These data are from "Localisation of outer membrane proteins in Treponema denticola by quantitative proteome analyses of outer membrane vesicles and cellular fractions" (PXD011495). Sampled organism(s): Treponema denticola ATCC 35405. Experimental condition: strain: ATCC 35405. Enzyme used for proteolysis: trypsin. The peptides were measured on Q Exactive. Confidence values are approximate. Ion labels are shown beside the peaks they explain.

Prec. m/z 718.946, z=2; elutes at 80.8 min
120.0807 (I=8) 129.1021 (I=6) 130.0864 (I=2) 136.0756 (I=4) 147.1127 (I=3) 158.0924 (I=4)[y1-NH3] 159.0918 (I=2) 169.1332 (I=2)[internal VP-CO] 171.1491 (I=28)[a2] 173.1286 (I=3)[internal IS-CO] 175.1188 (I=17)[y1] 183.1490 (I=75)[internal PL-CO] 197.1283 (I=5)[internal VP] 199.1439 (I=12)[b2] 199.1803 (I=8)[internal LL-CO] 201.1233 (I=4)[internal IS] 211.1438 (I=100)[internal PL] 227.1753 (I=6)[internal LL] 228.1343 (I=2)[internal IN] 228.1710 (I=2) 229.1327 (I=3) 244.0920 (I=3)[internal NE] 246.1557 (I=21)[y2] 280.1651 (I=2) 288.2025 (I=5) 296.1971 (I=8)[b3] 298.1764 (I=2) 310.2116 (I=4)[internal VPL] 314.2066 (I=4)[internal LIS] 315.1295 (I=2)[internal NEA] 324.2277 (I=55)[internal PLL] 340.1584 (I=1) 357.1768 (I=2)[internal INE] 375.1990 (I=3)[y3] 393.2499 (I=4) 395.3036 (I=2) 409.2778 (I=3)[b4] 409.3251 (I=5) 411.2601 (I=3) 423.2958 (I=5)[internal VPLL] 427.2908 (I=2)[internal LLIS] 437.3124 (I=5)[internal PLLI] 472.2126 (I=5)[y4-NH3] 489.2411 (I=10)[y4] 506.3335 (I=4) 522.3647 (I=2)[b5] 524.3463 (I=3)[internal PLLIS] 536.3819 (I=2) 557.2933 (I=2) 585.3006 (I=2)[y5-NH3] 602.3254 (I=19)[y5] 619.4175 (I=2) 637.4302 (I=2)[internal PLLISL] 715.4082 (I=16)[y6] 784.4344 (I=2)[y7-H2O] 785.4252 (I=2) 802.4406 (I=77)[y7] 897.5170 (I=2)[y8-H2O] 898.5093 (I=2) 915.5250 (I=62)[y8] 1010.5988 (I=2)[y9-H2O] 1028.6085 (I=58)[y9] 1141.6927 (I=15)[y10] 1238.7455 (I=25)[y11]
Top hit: VVPLLISLINEAR (secure)
Mods: none
Formula: C66H117N17O18
Calculated monoisotopic mass: 1435.8762 Da
From protein: Uncharacterized protein (TDE_0585, Q73Q59)
Organism: Treponema denticola
Order not shown by the fragments: none